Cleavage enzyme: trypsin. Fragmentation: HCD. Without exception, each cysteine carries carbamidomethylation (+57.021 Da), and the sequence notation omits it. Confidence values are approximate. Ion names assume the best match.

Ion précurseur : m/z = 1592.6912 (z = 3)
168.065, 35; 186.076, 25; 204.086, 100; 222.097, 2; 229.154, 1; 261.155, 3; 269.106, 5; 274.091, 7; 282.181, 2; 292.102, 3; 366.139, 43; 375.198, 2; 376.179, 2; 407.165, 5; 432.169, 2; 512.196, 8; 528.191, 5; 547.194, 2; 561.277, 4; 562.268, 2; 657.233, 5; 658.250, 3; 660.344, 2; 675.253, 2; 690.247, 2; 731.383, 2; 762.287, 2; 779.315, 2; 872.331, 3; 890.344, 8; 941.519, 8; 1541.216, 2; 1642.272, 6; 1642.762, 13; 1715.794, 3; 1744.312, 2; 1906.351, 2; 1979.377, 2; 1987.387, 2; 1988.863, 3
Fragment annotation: none made
Plausible peptides: unknown
Measured neutral mass: 4775.052 Da